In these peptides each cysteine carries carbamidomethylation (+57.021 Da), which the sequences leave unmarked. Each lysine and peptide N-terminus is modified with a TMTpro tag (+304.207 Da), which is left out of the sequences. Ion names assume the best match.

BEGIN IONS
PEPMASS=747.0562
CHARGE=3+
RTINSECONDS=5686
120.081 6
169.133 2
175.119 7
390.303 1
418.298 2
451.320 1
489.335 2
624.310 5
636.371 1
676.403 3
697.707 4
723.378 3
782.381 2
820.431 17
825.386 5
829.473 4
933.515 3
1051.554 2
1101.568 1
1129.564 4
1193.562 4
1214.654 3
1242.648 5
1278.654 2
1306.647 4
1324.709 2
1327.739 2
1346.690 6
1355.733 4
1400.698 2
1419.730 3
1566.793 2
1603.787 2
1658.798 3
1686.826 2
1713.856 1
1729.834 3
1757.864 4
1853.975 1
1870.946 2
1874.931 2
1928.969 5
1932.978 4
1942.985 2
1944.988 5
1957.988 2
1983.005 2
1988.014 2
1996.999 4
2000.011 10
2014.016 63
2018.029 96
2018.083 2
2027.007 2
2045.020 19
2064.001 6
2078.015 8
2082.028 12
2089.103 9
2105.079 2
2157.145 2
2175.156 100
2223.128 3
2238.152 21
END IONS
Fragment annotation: y1 (175.12), y6 (624.31), y7 (723.38), y8 (820.43), y9 (933.52), y12 (1324.71), y14 (1603.79), b1 (418.30), b2 (489.34), b3 (636.37), b7 (1193.56), b8 (1306.65), b9 (1419.73), y15-CH4SO (1686.83), y16-CH4SO (1757.86), b7-CH4SO (1129.56), b8-CH4SO (1242.65), b9-CH4SO (1355.73), b15-CH4SO (1853.98), a1 (390.30), a8 (1278.65), F immonium (120.08)
ID: LAM[+15.9949]QEFMILPVGASSFR and a sodium ion in place of a proton (+21.982 Da), position not fixed by the fragments, 0.40
Observed mass: 2238.147 Da

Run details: Species of origin: Rattus norvegicus. Sample details: material: hippocampus; time: aged (70 weeks old at start); tmt mix: ethanol gavage and water gavage rats; fraction: 14. The sample was digested using trypsin. Instrument used: Q Exactive HF.